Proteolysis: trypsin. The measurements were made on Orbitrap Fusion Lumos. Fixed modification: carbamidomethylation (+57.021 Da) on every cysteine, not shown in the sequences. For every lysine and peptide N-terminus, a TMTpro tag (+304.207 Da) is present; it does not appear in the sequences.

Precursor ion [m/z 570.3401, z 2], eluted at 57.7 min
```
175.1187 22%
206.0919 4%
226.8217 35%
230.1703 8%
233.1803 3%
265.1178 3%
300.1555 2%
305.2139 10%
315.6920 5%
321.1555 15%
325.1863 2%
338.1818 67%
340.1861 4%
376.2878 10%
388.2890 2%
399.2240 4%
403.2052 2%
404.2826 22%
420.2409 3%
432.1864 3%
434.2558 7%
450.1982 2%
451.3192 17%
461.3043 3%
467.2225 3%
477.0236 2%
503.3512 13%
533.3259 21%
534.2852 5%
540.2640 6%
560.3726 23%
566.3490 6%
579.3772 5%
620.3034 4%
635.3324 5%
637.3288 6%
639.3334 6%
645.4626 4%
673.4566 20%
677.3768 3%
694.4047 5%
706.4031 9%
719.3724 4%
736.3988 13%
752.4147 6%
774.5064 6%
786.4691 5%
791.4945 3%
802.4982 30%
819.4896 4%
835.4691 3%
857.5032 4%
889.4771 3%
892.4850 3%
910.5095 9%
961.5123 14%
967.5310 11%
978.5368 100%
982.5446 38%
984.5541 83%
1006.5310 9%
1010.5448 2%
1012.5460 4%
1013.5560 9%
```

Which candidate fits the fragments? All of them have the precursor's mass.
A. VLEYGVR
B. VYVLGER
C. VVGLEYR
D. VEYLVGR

C; VVGLEYR. Matches (b and y ions) = 3 for A, 3 for B, 10 for C and 4 for D.

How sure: confident
Ions assigned: y1 = 175.1187, int(GLE) = 300.1555, intact tag = 305.2139, y2-NH3 = 321.1555, y2 = 338.1818, a1 = 376.2878, int(VGLE) = 399.2240, b1 = 404.2826, y3-NH3 = 450.1982, y3 = 467.2225, b2 = 503.3512, b3 = 560.3726, y5-NH3 = 620.3034, y5 = 637.3288, a4 = 645.4626, b4 = 673.4566, y6-NH3 = 719.3724, y6 = 736.3988, a5 = 774.5064, b5 = 802.4982
Further peaks fit a co-eluting peptide: EVPVGAVLVHNNR/3 at m/z 570.00, with y3 = 403.2052, b2 = 533.3259, y4 = 540.2640, y5 = 639.3334, y6 = 752.4147, b5 = 786.4691, b6 = 857.5032